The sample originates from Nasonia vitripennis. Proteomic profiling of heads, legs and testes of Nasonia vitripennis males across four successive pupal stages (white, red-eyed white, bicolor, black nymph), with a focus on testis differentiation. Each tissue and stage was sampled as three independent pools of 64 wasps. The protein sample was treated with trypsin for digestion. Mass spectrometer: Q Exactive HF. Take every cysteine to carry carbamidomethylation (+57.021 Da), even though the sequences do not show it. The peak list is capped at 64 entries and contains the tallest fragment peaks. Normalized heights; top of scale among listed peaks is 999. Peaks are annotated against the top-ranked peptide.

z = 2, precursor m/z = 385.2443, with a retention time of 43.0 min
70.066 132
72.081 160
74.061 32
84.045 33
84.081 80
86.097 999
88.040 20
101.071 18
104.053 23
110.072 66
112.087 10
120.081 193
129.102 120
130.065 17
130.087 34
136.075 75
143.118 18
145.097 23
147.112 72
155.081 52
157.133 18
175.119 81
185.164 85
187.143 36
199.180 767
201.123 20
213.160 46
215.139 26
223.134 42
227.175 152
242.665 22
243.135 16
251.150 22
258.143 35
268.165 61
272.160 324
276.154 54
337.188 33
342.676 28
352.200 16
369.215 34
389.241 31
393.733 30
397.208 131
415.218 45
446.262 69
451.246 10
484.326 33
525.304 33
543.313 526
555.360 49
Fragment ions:
y1: 147.112
y2: 276.154
y3: 389.241
y4: 446.262
y5: 543.313
y5²⁺: 272.160
b2: 227.175
y1-H2O: 129.102
y1-NH3: 130.087
y2-H2O: 258.143
y5-H2O: 525.304
a2: 199.180
internal PG: 155.081
internal LE-CO: 215.139
internal LE: 243.135
internal IPG: 268.165
internal PGLE: 397.208
P immonium: 70.066
E-H2O immonium: 84.045
K-NH3 immonium: 84.081
L/I immonium: 86.097
Candidate: LIPGLEK
Assignment confidence: very high, 99%
Mods: none | Calculated monoisotopic mass: 768.4745 Da | Share of listed intensity explained: 74% | Bonds covered: 5 of 6 | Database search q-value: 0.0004 | Precursor neutral mass: 768.474 Da | Order not shown by the fragments: none